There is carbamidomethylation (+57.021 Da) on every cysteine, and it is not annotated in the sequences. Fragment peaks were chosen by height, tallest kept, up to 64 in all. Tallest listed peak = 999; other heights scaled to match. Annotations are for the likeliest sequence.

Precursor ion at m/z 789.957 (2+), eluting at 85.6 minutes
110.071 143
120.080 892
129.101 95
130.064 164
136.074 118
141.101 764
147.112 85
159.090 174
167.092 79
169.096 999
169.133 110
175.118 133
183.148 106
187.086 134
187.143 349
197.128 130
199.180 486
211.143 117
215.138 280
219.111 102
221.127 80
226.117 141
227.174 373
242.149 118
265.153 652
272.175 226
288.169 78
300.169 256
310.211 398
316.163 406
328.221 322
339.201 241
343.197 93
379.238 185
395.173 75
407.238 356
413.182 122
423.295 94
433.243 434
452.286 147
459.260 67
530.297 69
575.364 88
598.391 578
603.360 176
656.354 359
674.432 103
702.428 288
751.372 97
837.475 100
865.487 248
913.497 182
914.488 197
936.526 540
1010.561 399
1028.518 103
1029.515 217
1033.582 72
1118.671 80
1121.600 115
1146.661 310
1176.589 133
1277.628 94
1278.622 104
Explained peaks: imm H 110.07, imm F 120.08, imm Y 136.07, y2 265.15, internal PAF 316.16, b4 407.24, y4 433.24, internal PVVY 459.26, internal PVVYA 530.30, a6 575.36, b6 603.36, a7 674.43, b7 702.43, b8 865.49, b9 936.53, b10 1033.58, a11 1118.67, b11 1146.66
Peptide: VIGHPVVYAPLPAFV
Est. probability: 90%
Alternative assignments: none close
Formula: C79H119N17O17 | Calculated mass: 1577.8970 Da | Explained intensity: 34% | Bonds covered: 8 of 14 | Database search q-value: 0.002 | From protein: Uncharacterized protein (NITMOv2_0585, A0A0K2G7S2) | Position in protein: 339-353 | Organism: Nitrospira moscoviensis | Neutral mass: 1577.899 Da | Residues whose order the peaks leave open: V1-H4, P5-V6, P12-A13, F14-V15

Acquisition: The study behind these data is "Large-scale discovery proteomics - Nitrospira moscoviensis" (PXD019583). The biological material was derived from Nitrospira moscoviensis. Conditions of this sample: run type: fraction series; strain: M-1; genome: NZ_CP011801.1; material: cells; medium: NOB mineral salts medium with nitrite; setting: membrane bioreactor, steady state; extract: soluble protein fraction, high pH reversed-phase fractionated; fraction: high pH fraction 8. Digestion of the proteins employed trypsin. Acquired on Q Exactive.